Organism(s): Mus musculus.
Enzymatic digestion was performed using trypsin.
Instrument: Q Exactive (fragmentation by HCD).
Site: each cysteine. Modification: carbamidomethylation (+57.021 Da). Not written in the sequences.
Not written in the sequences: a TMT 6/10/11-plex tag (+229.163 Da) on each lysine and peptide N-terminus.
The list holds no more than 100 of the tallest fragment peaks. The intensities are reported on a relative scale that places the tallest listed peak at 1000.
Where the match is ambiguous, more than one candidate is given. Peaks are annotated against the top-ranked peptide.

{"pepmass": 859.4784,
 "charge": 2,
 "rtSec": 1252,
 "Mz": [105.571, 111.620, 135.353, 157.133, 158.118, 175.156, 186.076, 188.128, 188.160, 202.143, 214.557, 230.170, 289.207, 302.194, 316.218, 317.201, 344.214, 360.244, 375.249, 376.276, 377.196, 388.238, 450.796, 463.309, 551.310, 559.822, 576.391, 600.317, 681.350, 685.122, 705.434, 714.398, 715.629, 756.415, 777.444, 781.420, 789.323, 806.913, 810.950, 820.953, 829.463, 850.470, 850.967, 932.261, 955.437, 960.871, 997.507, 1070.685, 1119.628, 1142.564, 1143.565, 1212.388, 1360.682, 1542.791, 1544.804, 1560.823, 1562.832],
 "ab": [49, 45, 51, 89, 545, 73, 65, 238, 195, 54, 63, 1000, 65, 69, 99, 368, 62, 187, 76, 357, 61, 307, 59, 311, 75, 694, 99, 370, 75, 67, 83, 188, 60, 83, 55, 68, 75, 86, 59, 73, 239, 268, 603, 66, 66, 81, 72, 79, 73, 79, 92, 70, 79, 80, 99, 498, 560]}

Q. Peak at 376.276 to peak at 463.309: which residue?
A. The observed gap, 87.033, agrees with the residue mass of serine (S), 87.032.

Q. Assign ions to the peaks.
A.
230.170: whole tag
289.207: a1+
317.201: b1+
360.244: a2+
376.276: y1+
388.238: b2+
463.309: y2+
551.310: y7-NH3++
559.822: y7++
576.391: y3+
600.317: b4+
705.434: y4+
756.415: b5+
850.470: precursor-H2O++
850.967: precursor-NH3++
1142.564: b8+
1143.565: b8+ M+1

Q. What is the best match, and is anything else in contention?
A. SAPDRQEEISK
Probability correct: 99%

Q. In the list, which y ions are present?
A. y1, y2, y3, y4 and y7.

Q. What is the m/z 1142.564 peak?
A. The ion b8+ accounts for m/z 1142.564: the first 8 residues (SAPDRQEE), charge 1+.

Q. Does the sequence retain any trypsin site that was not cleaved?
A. The chain stayed uncut after R5, which makes 1.